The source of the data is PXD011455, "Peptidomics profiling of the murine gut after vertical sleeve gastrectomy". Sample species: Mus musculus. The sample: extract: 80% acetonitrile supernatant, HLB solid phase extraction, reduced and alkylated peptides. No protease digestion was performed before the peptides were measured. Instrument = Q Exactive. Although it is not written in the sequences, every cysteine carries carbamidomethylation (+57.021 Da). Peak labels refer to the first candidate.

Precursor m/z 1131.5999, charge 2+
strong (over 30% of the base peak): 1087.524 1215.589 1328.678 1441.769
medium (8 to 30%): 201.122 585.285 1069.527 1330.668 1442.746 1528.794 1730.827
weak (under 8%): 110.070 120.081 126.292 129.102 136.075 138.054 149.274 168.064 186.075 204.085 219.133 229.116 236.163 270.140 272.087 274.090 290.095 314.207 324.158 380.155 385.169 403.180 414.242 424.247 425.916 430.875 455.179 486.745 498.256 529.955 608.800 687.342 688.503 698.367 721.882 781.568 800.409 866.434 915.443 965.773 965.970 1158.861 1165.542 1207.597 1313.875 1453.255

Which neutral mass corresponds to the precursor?
By the relation M = (m/z − 1.00728) × 2, M is 2261.185 Da.

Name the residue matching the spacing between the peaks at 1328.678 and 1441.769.
They sit 113.091 apart, and that matches leucine or isoleucine (L/I) (residue mass 113.084).

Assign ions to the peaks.
1328.678,b12
1215.589,b11
1441.769,b13
1087.524,b10
1069.527,b10-H2O
1528.794,b14
1730.827,b16
201.122,y2-H2O
915.443,b8
314.207,y3-H2O
965.970,b18 2+
380.155,b3
219.133,y2
110.070,immonium H
687.342,b6
403.180,int LSSD
290.095,int SSD
229.116,int LD
272.087,int SSD-H2O

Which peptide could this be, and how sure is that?
* (ac)-AEHPPLLDTAQILSSDISLLS (0.99)

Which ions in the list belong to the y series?
y2.

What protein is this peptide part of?
Fibronectin type-III domain-containing protein 3A (Fndc3a, Q8BX90), residues 2 to 22.

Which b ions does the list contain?
b3, b6, b8, b10, b11, b12, b13, b14, b16 and b18.

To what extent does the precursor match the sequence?
Since the calculated m/z is 1131.5968, the error works out to +2.7 ppm.